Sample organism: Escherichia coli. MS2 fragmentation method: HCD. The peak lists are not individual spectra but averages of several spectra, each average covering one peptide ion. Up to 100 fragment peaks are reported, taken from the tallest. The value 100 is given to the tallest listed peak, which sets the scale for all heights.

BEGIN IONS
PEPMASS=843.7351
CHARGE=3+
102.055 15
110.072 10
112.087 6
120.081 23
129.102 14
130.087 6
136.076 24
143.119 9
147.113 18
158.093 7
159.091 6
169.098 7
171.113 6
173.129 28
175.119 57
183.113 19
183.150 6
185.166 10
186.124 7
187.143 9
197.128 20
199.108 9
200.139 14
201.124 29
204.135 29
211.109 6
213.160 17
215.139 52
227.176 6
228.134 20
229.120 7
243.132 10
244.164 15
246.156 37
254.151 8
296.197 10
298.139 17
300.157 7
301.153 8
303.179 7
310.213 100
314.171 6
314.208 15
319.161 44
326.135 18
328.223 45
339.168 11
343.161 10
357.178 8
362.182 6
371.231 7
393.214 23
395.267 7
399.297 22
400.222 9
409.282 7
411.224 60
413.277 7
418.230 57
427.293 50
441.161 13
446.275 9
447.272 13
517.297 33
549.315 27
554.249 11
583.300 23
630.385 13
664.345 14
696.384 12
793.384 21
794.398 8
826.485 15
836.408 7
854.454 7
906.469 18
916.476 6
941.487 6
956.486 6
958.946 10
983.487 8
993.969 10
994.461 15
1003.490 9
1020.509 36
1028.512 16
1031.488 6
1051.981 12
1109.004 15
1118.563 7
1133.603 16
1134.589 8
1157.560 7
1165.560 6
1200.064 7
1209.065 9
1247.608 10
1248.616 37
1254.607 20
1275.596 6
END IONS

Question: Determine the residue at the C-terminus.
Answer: R (arginine).

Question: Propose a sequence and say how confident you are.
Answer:
* LSLNDASLFYEPESSSALGFGFR plus a sodium ion in place of a proton (+21.982 Da), site not determined (near certain)

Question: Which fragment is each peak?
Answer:
* 175.119 = y1
* 583.300 = y5
* 696.384 = y6
* 854.454 = y8
* 941.487 = y9
* 1028.512 = y10
* 1157.560 = y11
* 1254.607 = y12
* 201.124 = b2
* 314.208 = b3
* 836.408 = b8
* 983.487 = b9
* 1275.596 = b11
* 158.093 = y1-NH3
* 362.182 = y3-NH3
* 183.113 = b2-H2O
* 296.197 = b3-H2O
* 411.224 = b4-NH3
* 173.129 = a2
* 1247.608 = a11
* 102.055 = E immonium
* 112.087 = R-NH3 immonium
* 120.081 = F immonium
* 136.076 = Y immonium

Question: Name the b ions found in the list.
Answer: b2, b3, b8, b9 and b11.

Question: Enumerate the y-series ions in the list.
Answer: y1, y5, y6, y8, y9, y10, y11 and y12.

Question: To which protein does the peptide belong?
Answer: Elongation factor 4 (lepA, P60785), residues 317 to 339.